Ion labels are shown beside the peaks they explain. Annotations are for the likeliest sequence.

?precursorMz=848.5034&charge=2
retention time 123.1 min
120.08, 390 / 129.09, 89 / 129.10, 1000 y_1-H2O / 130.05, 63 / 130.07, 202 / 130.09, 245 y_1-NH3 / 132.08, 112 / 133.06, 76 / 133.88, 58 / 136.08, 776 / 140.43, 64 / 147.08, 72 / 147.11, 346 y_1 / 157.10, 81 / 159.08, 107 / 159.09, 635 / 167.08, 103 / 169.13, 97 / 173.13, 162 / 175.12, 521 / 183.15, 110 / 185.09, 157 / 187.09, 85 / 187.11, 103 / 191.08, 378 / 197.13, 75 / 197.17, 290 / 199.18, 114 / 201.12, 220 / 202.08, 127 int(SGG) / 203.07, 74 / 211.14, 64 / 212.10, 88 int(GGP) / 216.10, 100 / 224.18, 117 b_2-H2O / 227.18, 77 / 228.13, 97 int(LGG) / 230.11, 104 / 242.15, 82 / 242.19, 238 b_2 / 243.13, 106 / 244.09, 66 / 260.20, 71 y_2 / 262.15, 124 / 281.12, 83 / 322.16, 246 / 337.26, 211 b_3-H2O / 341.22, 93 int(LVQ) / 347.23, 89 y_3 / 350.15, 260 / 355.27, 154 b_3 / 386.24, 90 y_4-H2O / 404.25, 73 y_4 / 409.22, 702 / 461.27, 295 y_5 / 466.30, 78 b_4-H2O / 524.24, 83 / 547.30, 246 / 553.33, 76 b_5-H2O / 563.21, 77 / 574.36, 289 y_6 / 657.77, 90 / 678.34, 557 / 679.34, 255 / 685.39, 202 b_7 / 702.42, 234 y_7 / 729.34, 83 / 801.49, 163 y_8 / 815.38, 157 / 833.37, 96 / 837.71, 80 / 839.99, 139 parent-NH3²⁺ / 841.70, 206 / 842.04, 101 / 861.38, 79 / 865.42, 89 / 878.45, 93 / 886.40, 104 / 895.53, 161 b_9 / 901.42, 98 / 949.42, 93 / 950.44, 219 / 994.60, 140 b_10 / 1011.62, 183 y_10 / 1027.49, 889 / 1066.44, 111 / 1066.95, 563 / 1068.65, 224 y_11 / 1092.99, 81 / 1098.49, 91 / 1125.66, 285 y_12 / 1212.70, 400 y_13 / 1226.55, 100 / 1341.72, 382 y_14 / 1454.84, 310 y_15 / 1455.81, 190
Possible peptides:
  KLLESGGPLVQLGGSLK - firm, 99%
Mods: none | Formula: C76H134N20O23 | Theoretical neutral mass: 1694.9931 Da | Error: -0.5 ppm | Intensity explained: 35% | Bonds covered: 14 of 16 | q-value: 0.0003 | Precursor neutral mass: 1694.992 Da | Peptide ends: one end was not made by the enzyme | Residues whose order the peaks leave open: K1-L2, P8-L9

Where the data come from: For digestion, trypsin was used. Tandem mass spectra were obtained on Q Exactive HF by means of HCD fragmentation.